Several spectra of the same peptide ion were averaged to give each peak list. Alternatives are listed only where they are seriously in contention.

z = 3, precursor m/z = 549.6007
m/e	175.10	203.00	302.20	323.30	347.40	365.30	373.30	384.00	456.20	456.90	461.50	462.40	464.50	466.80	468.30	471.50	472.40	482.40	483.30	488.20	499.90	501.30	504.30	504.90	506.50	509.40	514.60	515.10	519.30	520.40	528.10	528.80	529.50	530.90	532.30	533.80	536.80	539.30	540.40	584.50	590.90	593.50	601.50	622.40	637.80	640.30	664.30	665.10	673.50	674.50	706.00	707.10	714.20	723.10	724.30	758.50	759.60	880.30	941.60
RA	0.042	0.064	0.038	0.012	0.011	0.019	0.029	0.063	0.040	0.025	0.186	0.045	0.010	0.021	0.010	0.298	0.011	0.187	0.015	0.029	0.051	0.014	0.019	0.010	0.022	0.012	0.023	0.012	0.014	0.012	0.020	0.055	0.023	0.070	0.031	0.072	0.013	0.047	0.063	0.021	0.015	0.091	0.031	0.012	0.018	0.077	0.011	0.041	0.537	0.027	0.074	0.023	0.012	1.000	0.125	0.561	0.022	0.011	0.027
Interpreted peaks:
* 203.00 = b2
* 302.20 = b3
* 373.30 = y3
* 471.50 = y8^2
* 482.40 = y12^3
* 488.20 = y4
* 528.80 = y9^2
* 593.50 = y10^2
* 601.50 = y5
* 673.50 = y11^2
* 723.10 = y12^2
* 758.50 = y13^2
* 941.60 = y8
Peptide candidates:
- MAVC(cam)EDPDKLDVVR (prob. 0.99)
PTMs: carbamidomethylation on C4 | Intensity explained: 66% | Cleavages seen: 9 of 13 | Source protein: Uncharacterized hydrolase C25B8.12c (SPAC25B8.12c, Q9UTA6) | Residues: 173-186 | Species: Schizosaccharomyces pombe

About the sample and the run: The biological material was derived from Schizosaccharomyces pombe. Fragmentation mode: CID. The fragment scans are low resolution (about ±0.5 m/z).